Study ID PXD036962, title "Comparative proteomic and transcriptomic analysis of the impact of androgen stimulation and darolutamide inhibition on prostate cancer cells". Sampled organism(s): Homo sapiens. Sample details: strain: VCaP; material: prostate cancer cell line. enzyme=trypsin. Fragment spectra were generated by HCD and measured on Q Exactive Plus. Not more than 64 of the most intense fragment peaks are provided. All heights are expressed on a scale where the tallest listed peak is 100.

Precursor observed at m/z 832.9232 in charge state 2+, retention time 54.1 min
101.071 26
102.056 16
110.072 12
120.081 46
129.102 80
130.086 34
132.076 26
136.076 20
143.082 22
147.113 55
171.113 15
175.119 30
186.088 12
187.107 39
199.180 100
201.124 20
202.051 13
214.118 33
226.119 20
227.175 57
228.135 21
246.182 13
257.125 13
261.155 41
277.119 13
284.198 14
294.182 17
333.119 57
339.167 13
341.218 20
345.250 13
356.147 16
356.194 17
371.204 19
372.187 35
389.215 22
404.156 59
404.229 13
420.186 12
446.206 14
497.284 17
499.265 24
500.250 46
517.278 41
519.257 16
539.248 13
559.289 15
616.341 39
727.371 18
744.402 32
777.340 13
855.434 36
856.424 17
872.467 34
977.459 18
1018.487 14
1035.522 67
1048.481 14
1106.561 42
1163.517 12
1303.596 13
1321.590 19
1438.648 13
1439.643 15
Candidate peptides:
* LLNW[Dioxidation]AYQQVQQNK [high]
Modified residues: dioxidation on W4
Share of listed intensity explained: 66%
Bonds covered: 11 of 12
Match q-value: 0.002
Residues the ladder does not order: none
Peaks accounted for:
- y1, 147.113
- y2, 261.155
- y3, 389.215
- y4, 517.278
- y5, 616.341
- y6, 744.402
- y7, 872.467
- y8, 1035.522
- y9, 1106.561
- b2, 227.175
- b3, 341.218
- b4, 559.289
- y1-H2O, 129.102
- y1-NH3, 130.086
- y3-H2O, 371.204
- y3-NH3, 372.187
- y4-H2O, 499.265
- y4-NH3, 500.250
- y6-NH3, 727.371
- y7-NH3, 855.434
- y8-NH3, 1018.487
- a2, 199.180
- int. LN, 228.135
- int. QQ, 257.125
- int. NW[Dioxidation], 333.119
- int. QQV, 356.194
- int. NW[Dioxidation]A, 404.156
- int. YQQ, 420.186
- int. LNW[Dioxidation], 446.206
- int. YQQV, 519.257
- imm Q, 101.071
- imm Y, 136.076